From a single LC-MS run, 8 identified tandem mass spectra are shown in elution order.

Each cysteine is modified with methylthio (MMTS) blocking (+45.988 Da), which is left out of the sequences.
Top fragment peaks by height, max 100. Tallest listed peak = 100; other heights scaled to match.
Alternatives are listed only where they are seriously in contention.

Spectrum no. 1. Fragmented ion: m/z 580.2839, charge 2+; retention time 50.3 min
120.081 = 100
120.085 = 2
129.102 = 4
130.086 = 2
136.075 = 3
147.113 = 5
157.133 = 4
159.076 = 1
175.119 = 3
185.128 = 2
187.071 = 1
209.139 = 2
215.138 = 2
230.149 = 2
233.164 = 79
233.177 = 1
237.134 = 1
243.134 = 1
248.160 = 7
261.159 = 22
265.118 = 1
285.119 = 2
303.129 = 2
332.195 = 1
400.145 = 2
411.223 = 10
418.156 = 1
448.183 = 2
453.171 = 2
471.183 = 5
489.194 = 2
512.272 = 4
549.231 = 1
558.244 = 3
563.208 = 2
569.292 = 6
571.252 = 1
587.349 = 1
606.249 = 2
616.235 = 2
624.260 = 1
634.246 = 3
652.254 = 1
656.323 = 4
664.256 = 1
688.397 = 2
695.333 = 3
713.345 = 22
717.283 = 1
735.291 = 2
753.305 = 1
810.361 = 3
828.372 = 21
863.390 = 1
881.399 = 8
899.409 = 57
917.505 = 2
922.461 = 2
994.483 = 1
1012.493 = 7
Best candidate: FLADGSGTYTK, 99%
PTMs: none
Explained peaks: y1 +K = 147.11, y2 +T = 248.16, y3 +Y = 411.22, y4 +T = 512.27, y5 +G = 569.29, y6 +S = 656.32, y7 +G = 713.35, y8 +D = 828.37, y9 +A = 899.41, y10 +L = 1012.49, b2 +FL = 261.16, b3 +A = 332.20, y1-H2O = 129.10, y1-NH3 = 130.09, y2-H2O = 230.15, y7-H2O = 695.33, y8-H2O = 810.36, y9-H2O = 881.40, y10-H2O = 994.48, a2 = 233.16, LA-CO internal = 157.13, GT internal = 159.08, LA internal = 185.13, AD internal = 187.07, TY internal = 265.12, GSGT internal = 303.13, Imm-F = 120.08, Imm-Y = 136.08

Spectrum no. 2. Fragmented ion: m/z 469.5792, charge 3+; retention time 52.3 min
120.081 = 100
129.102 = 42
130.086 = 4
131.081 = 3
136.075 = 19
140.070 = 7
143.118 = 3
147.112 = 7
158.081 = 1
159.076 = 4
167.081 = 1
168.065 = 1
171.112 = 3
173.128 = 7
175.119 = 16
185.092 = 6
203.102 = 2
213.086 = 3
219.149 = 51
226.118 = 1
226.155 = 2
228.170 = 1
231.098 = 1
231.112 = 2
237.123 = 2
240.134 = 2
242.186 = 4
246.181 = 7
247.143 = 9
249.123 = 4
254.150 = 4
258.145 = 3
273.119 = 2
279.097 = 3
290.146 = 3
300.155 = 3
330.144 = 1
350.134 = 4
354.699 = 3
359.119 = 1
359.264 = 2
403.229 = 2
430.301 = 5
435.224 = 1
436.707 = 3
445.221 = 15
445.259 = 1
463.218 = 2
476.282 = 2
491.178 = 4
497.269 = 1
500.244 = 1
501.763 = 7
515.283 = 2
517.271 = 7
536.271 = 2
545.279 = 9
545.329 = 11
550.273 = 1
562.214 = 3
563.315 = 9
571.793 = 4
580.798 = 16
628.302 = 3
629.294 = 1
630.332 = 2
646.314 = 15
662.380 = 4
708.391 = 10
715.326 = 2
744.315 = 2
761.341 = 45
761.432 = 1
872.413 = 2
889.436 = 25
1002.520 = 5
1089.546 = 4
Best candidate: FVASLKDENIDR, 99%
PTMs: none
Explained peaks: y1 +R = 175.12, y2 +D = 290.15, y3 +I = 403.23, y4 +N = 517.27, y5 +E = 646.31, y6 +D = 761.34, y7 +K = 889.44, y7 2+ = 445.22, y8 +L = 1002.52, y8 2+ = 501.76, y9 +S = 1089.55, y9 2+ = 545.28, y10 2+ +A = 580.80, y11 2+ +V = 630.33, b2 +FV = 247.14, y2-NH3 = 273.12, y4-NH3 = 500.24, y5-H2O = 628.30, y6-NH3 = 744.32, y7-NH3 = 872.41, y7-NH3 2+ = 436.71, y9-H2O 2+ = 536.27, y10-H2O 2+ = 571.79, a2 = 219.15, AS-CO internal = 131.08, VA-CO internal = 143.12, AS internal = 159.08, VA internal = 171.11, VAS-H2O internal = 240.13, LK internal = 242.19, VAS internal = 258.15, DEN internal = 359.12, Imm-F = 120.08

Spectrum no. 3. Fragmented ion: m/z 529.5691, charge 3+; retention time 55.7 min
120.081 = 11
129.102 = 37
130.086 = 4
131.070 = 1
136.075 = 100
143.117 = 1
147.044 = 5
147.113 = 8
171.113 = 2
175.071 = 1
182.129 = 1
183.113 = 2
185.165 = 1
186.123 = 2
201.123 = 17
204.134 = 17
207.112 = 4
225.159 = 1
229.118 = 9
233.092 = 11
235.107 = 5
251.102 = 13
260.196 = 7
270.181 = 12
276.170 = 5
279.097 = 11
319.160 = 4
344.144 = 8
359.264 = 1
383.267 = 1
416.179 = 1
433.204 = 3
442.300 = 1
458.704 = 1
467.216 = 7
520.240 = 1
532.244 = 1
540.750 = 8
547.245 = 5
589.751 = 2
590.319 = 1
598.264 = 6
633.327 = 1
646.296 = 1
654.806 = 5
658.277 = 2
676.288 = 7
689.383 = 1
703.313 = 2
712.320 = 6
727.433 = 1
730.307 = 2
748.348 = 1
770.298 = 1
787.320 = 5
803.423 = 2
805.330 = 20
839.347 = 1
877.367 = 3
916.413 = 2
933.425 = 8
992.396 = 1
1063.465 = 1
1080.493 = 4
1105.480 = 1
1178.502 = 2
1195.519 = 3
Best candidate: YDLDFKEENNDGK, 99%
PTMs: none
Explained peaks: y1 +K = 147.11, y2 +G = 204.13, y3 +D = 319.16, y4 +N = 433.20, y5 +N = 547.25, y6 +E = 676.29, y7 +E = 805.33, y8 +K = 933.43, y8 2+ = 467.22, y9 +F = 1080.49, y9 2+ = 540.75, y10 +D = 1195.52, y10 2+ = 598.26, y11 2+ +L = 654.81, y12 2+ +D = 712.32, b2 +YD = 279.10, y1-H2O = 129.10, y1-NH3 = 130.09, y2-H2O = 186.12, y4-NH3 = 416.18, y6-H2O = 658.28, y7-H2O = 787.32, y8-NH3 2+ = 458.70, y9-NH3 = 1063.47, y10-NH3 = 1178.50, y10-NH3 2+ = 589.75, y11-NH3 2+ = 646.30, y12-H2O 2+ = 703.31, a2 = 251.10, DL-CO internal = 201.12, DL internal = 229.12, FK internal = 276.17, DLD internal = 344.14, DFKE internal = 520.24, Imm-F = 120.08, Imm-Y = 136.08

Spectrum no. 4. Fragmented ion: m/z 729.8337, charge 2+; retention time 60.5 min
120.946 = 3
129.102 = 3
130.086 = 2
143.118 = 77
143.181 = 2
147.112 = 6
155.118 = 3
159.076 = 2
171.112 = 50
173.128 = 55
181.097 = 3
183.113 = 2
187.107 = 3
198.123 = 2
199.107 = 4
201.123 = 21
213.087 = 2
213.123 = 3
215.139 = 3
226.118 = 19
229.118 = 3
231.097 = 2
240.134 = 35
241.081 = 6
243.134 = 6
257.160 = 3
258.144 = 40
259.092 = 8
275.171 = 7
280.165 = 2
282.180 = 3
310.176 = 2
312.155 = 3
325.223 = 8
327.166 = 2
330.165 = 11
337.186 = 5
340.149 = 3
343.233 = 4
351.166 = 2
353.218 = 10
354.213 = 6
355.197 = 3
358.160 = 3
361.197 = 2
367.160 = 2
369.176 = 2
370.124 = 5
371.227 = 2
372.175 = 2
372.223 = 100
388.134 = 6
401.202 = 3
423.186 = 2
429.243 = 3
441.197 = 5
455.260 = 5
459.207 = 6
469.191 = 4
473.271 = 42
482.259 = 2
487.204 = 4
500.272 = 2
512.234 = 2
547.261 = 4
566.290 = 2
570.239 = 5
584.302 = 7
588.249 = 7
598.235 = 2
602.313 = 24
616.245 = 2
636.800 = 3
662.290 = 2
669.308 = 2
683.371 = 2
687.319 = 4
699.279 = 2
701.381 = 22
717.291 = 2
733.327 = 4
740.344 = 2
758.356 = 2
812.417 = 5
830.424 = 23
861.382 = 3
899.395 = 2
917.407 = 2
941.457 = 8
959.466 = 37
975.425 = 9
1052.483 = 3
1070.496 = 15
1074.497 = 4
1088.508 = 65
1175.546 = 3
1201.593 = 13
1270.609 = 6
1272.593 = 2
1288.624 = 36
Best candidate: DAPTVNQADGEWR, 90%
PTMs: none
Explained peaks: y2 +WR = 361.20, y4 +GE = 547.26, y5 +D = 662.29, y6 +A = 733.33, y6 2+ = 367.16, y7 +Q = 861.38, y8 +N = 975.43, y9 +V = 1074.50, y10 +T = 1175.55, y11 +P = 1272.59, y11 2+ = 636.80, y6-H2O 2+ = 358.16, a2 = 159.08
Probably co-isolated: AVSIEEEVETPQK/2 at m/z 729.87, with y1 = 147.11, b2 = 171.11, b3 = 258.14, y2 = 275.17, b4 = 371.23, y3 = 372.22, y4 = 473.27, b5 = 500.27, y5 = 602.31, y6 = 701.38, b7 = 758.36, y7 = 830.42, y8 = 959.47, y9 = 1088.51, y10 = 1201.59, y11 = 1288.62

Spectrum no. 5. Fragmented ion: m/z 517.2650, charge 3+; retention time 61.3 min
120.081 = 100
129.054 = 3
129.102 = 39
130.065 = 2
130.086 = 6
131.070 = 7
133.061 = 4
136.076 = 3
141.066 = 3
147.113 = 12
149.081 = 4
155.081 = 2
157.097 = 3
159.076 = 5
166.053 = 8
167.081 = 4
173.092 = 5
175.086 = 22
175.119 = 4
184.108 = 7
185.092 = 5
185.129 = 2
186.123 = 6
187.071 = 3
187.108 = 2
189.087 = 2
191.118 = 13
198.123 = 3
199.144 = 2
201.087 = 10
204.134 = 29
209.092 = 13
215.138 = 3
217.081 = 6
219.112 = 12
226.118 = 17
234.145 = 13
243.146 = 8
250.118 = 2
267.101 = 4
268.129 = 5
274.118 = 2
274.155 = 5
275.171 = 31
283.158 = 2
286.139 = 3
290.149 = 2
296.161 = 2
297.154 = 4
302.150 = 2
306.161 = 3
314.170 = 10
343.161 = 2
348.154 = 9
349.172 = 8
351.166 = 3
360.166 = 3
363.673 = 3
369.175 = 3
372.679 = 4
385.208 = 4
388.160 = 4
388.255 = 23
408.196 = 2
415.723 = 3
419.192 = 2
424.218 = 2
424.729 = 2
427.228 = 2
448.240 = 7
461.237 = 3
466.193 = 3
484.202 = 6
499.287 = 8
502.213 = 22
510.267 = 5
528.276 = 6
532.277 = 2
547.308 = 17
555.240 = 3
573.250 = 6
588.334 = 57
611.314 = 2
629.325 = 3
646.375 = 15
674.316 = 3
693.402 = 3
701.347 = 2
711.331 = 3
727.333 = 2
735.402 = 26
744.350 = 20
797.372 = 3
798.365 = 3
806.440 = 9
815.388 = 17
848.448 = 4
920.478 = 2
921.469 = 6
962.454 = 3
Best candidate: NKPSTTDAFAELAGK, 99%
PTMs: none
Explained peaks: y1 +K = 147.11, y2 +G = 204.13, y3 +A = 275.17, y4 +L = 388.26, y6 +AE = 588.33, y7 +F = 735.40, y8 +A = 806.44, y9 +D = 921.47, y9 2+ = 461.24, b2 +NK = 243.15, b4 +PS = 427.23, b5 +T = 528.28, b6 +T = 629.33, b7 +D = 744.35, b7 2+ = 372.68, b8 +A = 815.39, b8 2+ = 408.20, b9 +F = 962.45, y1-H2O = 129.10, y1-NH3 = 130.09, y2-H2O = 186.12, y2-NH3 = 187.11, y5-H2O = 499.29, b2-NH3 = 226.12, b5-H2O = 510.27, b6-H2O = 611.31, b6-H2O 2+ = 306.16, b7-H2O 2+ = 363.67, b8-H2O = 797.37, b8-NH3 = 798.37, PS-CO internal = 157.10, DA-CO internal = 159.08, PS-H2O internal = 167.08, AE-CO internal = 173.09, PS internal = 185.09, LA internal = 185.13, DA internal = 187.07, ST internal = 189.09, AF-CO internal = 191.12, AE internal = 201.09, TD internal = 217.08, AF internal = 219.11, PST-H2O internal = 268.13, PST internal = 286.14, AFA internal = 290.15, AEL-H2O internal = 296.16, AEL internal = 314.17, FAE internal = 348.15, AELA internal = 385.21, AFAE internal = 419.19, PSTTD internal = 502.21, PSTTDA internal = 573.25, Imm-F = 120.08

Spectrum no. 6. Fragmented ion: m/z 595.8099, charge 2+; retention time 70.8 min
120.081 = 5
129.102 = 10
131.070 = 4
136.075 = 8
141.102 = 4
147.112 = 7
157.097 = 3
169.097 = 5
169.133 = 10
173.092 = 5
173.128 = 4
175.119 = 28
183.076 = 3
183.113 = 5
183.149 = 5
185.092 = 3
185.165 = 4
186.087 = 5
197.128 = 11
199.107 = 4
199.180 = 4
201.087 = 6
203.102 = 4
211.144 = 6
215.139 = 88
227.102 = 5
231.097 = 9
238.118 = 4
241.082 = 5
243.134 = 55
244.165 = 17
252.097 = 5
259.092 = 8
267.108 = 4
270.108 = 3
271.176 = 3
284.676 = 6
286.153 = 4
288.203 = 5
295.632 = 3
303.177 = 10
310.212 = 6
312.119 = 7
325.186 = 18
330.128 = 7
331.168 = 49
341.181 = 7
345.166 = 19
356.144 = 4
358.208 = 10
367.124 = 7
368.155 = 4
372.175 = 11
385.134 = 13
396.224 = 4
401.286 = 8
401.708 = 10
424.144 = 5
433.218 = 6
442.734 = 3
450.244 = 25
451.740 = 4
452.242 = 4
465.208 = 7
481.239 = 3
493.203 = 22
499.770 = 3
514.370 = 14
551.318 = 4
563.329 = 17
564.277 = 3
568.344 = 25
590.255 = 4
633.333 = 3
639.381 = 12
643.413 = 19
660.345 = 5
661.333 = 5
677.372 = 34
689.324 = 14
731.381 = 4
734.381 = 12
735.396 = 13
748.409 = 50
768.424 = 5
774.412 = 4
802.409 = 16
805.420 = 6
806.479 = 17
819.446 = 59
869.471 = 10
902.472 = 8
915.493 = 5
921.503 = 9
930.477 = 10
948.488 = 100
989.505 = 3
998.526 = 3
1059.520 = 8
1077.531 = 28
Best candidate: LEEAANLFQR, 99%
PTMs: none
Explained peaks: y1 +R = 175.12, y2 +Q = 303.18, y3 +F = 450.24, y4 +L = 563.33, y5 +N = 677.37, y6 +A = 748.41, y7 +A = 819.45, y8 +E = 948.49, y9 +E = 1077.53, b2 +LE = 243.13, b3 +E = 372.18, y2-NH3 = 286.15, y3-NH3 = 433.22, y5-NH3 = 660.35, y6-NH3 = 731.38, y8-H2O = 930.48, y9-H2O = 1059.52, a2 = 215.14, EA-CO internal = 173.09, EA-H2O internal = 183.08, AN internal = 186.09, EA internal = 201.09, EE-CO internal = 231.10, EE-H2O internal = 241.08, EE internal = 259.09, EEA-H2O internal = 312.12, EEA internal = 330.13, Imm-F = 120.08

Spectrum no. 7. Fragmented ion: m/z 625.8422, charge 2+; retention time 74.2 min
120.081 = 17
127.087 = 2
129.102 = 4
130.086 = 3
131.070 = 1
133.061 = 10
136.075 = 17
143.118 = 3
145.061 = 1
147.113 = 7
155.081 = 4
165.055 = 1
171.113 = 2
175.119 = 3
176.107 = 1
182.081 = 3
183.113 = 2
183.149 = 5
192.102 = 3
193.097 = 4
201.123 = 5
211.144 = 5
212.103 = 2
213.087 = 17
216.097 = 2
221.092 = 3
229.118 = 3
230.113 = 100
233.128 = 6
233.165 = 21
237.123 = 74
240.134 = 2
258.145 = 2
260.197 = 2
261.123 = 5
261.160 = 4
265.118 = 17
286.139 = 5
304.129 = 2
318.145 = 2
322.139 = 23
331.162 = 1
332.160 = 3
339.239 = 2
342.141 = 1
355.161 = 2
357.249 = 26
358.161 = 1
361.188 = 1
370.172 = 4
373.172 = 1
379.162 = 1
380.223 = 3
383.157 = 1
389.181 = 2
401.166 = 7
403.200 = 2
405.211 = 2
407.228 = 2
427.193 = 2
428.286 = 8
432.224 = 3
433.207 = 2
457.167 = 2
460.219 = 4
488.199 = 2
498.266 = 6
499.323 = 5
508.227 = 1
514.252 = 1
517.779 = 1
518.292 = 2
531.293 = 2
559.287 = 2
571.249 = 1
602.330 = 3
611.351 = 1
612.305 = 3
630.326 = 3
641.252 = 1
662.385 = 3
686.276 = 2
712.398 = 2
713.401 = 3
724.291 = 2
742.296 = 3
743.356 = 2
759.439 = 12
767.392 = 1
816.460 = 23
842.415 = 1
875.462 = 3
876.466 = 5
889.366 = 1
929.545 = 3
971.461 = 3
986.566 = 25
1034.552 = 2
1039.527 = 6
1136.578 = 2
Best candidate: TYGLGPYAAPIK, 99%
PTMs: none
Explained peaks: y1 +K = 147.11, y2 +I = 260.20, y3 +P = 357.25, y4 +A = 428.29, y5 +A = 499.32, y6 +Y = 662.39, y7 +P = 759.44, y7 2+ = 380.22, y8 +G = 816.46, y9 +L = 929.55, y10 +G = 986.57, b2 +TY = 265.12, b3 +G = 322.14, y1-H2O = 129.10, y1-NH3 = 130.09, y3-H2O = 339.24, b3-H2O = 304.13, a2 = 237.12, GP-CO internal = 127.09, GL-CO internal = 143.12, GP internal = 155.08, GL internal = 171.11, YG-CO internal = 193.10, YG internal = 221.09, PY-CO internal = 233.13, AAP internal = 240.13, PY internal = 261.12, GPY internal = 318.15, PYA internal = 332.16, GPYA internal = 389.18, PYAA internal = 403.20, Imm-Y = 136.08
Probably co-isolated: IPYYTLPPER/2 at m/z 624.83, with y1 = 175.12, b2 = 211.14, y4 = 498.27, y5 = 611.35, y6 = 712.40, y7 = 875.46

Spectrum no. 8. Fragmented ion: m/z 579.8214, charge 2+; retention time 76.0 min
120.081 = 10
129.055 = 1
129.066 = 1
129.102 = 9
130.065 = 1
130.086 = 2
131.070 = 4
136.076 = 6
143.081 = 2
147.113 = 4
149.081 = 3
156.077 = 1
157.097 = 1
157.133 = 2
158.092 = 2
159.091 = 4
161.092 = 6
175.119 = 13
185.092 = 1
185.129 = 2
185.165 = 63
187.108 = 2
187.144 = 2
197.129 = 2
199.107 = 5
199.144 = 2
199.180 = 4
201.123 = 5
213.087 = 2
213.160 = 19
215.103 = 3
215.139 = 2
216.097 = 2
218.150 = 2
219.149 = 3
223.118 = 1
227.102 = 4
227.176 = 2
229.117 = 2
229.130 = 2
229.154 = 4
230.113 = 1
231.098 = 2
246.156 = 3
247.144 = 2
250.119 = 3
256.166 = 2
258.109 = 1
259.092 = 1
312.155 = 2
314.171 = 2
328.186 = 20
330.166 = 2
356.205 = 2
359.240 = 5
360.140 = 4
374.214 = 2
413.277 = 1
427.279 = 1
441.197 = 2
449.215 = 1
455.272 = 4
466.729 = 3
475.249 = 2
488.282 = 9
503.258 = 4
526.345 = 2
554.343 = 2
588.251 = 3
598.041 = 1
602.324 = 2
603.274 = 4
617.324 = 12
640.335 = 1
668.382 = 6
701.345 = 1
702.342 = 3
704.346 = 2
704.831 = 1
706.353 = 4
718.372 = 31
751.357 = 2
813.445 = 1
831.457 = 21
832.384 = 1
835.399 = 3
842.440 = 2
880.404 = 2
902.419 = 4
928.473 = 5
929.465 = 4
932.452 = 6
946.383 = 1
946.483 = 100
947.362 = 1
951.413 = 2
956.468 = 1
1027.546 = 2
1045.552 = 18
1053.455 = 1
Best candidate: IVDLTEEIAR, 99%
PTMs: none
Explained peaks: y1 +R = 175.12, y2 +A = 246.16, y3 +I = 359.24, y4 +E = 488.28, y5 +E = 617.32, y6 +T = 718.37, y7 +L = 831.46, y8 +D = 946.48, y9 +V = 1045.55, b2 +IV = 213.16, b3 +D = 328.19, y1-NH3 = 158.09, y2-NH3 = 229.13, y6-NH3 = 701.35, y7-H2O = 813.45, y8-H2O = 928.47, y8-NH3 = 929.47, y9-H2O = 1027.55, a2 = 185.17, IA-CO internal = 157.13, IA internal = 185.13, VD-CO internal = 187.11, LT-CO internal = 187.14, LT-H2O internal = 197.13, DL-CO internal = 201.12, TE-H2O internal = 213.09, VD internal = 215.10, LT internal = 215.14, DL internal = 229.12, TE internal = 231.10, EE internal = 259.09, DLT-H2O internal = 312.16, EIA internal = 314.17, DLT internal = 330.17, TEE internal = 360.14

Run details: Sample source (organism): Marchantia polymorpha. The digestion used trypsin. Instrument and fragmentation method: Orbitrap Exploris 480, HCD.